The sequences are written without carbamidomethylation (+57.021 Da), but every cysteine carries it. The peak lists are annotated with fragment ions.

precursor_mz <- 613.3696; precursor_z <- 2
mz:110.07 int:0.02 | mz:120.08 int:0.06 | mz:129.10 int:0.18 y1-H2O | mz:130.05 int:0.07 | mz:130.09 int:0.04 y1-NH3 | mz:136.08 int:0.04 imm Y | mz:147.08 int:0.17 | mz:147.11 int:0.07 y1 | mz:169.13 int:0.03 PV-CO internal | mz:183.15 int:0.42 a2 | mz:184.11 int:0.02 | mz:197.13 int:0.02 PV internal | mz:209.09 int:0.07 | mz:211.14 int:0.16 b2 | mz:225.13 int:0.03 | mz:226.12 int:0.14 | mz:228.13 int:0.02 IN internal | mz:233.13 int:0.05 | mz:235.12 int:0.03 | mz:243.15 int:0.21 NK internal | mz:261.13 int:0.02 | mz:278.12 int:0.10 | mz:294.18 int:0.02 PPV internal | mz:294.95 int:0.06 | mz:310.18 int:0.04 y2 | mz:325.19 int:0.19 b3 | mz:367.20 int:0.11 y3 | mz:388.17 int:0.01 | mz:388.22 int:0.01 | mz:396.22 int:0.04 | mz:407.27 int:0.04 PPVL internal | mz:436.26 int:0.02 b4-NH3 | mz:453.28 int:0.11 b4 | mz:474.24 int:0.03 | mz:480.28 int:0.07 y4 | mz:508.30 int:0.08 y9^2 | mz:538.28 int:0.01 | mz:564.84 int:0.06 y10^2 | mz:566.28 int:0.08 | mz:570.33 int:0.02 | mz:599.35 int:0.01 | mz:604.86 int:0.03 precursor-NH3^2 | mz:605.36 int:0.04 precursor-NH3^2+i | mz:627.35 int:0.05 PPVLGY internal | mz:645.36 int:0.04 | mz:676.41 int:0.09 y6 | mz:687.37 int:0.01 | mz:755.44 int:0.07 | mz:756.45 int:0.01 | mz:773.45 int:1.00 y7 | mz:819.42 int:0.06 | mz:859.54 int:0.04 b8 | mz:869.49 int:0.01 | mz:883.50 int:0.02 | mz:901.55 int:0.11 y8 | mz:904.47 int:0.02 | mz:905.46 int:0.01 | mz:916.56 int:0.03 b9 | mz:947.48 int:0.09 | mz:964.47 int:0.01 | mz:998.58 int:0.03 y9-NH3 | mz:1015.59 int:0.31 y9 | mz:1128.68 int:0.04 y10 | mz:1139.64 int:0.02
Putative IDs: {"PINKPPVLGYK": "99%"}
Modifications: none
Elemental formula: C59H96N14O14
Calculated monoisotopic mass: 1224.7230 Da
Mass error: +1.3 ppm
Matched intensity: 72%
From protein: AT-rich interactive domain-containing protein 4A (ARID4A, P29374)
Organism: Homo sapiens
Measured neutral mass: 1224.725 Da
Order not shown by the fragments: P6-V7

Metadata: Sample organism: Homo sapiens. Fragmentation was carried out by HCD.